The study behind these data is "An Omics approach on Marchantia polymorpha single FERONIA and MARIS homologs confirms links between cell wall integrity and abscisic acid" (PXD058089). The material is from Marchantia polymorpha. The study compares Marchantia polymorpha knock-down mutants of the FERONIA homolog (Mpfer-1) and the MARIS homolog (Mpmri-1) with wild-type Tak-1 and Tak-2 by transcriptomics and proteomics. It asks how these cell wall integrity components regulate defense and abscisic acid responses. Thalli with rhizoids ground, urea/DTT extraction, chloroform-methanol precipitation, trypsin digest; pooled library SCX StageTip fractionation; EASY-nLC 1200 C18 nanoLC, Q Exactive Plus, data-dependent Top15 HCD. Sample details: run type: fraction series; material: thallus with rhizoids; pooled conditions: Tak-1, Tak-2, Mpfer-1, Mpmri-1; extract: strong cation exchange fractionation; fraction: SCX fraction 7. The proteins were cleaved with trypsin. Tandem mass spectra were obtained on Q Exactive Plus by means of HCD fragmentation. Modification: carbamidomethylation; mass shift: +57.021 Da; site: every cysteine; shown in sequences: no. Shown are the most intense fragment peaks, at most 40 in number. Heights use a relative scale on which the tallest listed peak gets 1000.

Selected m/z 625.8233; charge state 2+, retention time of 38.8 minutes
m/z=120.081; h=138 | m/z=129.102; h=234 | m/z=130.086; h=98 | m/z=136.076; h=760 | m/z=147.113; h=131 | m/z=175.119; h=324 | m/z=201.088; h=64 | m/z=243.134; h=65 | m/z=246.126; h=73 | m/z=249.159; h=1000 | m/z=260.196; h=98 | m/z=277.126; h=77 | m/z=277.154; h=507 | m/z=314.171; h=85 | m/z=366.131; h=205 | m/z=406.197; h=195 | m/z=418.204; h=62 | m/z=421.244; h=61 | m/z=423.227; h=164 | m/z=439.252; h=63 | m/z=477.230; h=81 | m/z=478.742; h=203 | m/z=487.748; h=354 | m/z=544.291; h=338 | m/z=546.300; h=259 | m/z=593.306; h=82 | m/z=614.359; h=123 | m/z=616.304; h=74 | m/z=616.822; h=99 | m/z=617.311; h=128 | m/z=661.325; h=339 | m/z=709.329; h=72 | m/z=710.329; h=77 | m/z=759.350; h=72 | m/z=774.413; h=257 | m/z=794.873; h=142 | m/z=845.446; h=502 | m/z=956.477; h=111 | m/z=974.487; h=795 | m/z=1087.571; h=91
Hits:
1. YLEALDKQDR (almost certain)
PTMs: none; Formula: C54H87N15O19; Theoretical neutral mass: 1249.6303 Da; Precursor mass error: +1.4 ppm; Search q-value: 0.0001; From protein: CTLH domain-containing protein (AXG93_392s1340, A0A176WRY7); Residues: 81-90; Organism: Marchantia polymorpha; Observed mass: 1249.632 Da
Ion assignments: 136.08 imm Y, 175.12 y1, 201.09 internal EA, 243.13 internal LE, 249.16 a2, 277.15 b2, 314.17 internal LEA, 406.20 b3, 418.20 y3, 423.23 y7++, 477.23 b4, 478.74 y8-H2O++, 487.75 y8++, 544.29 y9++, 546.30 y4, 616.82 prec-H2O++, 617.31 prec-NH3++, 661.33 y5, 774.41 y6, 845.45 y7, 956.48 y8-H2O, 974.49 y8, 1087.57 y9